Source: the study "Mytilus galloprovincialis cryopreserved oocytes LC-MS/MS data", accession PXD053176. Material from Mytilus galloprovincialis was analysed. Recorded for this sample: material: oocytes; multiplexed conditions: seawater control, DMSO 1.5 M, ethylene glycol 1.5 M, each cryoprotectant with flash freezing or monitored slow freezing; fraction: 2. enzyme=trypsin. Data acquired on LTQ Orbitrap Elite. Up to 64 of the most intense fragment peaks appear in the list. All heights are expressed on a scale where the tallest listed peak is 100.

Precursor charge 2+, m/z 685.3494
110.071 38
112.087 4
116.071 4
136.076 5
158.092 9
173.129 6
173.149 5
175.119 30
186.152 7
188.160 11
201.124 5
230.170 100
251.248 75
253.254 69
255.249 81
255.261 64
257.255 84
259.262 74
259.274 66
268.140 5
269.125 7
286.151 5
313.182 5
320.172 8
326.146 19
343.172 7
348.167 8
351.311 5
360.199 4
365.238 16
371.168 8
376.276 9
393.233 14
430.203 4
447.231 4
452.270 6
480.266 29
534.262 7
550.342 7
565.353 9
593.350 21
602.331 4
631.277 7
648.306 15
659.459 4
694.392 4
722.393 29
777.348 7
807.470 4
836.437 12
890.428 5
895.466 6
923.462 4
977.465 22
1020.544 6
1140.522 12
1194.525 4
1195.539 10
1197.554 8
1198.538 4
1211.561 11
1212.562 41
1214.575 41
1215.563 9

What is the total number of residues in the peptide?
Residue count: 10.

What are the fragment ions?
y1 +R 175.119, y3 +GQ 360.199, y4 +S 447.231, y5 +S 534.262, y6 +N 648.306, y7 +E 777.348, y8 +I 890.428, y9 +S 977.465, b1 +[+229.1629]-Y 393.233, b2 +S 480.266, b3 +I 593.350, b4 +E 722.393, b5 +N 836.437, b6 +S 923.462, y1-NH3 158.092, y2-NH3 286.151, y3-NH3 343.172, y4-NH3 430.203, y6-NH3 631.277, a1 365.238, a2 452.270, a3 565.353, a4 694.392, a6 895.466, imm R-NH3 112.087, imm Y 136.076, tag ion 230.170

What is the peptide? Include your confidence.
[+229.1629]-YSIENSSGQR
Certainty: high, 99%
Alternatives: none